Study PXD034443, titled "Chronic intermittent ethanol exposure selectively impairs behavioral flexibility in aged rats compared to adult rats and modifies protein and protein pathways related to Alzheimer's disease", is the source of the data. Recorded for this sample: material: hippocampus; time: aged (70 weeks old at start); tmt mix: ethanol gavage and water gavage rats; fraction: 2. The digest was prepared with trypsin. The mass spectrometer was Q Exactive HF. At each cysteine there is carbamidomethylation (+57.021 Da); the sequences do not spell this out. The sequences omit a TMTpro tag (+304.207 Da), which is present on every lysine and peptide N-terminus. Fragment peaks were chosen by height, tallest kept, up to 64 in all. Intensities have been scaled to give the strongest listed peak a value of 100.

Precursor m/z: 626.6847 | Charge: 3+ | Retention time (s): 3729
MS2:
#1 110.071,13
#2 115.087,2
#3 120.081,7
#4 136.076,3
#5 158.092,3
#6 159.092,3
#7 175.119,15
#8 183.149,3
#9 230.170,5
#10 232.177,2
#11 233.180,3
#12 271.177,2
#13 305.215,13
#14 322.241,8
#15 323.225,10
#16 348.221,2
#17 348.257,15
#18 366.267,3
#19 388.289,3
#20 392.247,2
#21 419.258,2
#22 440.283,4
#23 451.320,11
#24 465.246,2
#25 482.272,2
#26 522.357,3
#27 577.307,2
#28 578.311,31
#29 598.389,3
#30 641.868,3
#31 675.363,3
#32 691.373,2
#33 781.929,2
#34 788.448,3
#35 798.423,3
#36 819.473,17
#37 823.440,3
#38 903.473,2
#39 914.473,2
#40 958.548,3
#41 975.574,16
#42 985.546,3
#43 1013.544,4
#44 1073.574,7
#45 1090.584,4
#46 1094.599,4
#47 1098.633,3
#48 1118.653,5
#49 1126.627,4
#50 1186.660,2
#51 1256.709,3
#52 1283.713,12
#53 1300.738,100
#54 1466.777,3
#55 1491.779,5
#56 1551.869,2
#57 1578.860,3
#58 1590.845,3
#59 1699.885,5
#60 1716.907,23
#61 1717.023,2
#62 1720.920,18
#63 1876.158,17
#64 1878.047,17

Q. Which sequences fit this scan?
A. SADPLDRPTFSVLR
Estimated confidence: 99%
Lower-ranked matches: none

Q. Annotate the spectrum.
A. 175.119: y1, 819.473: y7, 975.574: y8, 1300.738: y11, 392.247: b1, 578.311: b3, 675.363: b4, 788.448: b5, 903.473: b6, 1491.779: b11, 1590.845: b12, 158.092: y1-NH3, 271.177: y2-NH3, 958.548: y8-NH3, 1073.574: y9-NH3, 1186.660: y10-NH3, 1283.713: y11-NH3, 641.868: y11-H2O(2+), 1878.047: p, 482.272: internal-PLDR, 120.081: immonium F, 305.215: tag ion

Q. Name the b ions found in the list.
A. b1, b3, b4, b5, b6, b11 and b12.

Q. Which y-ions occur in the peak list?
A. y1, y7, y8 and y11.

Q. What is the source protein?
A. Tyrosine-protein kinase Mer (Mertk, P57097), residues 833 to 846.

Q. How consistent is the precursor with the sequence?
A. m/z (calc) = 626.6850; error = -0.5 ppm.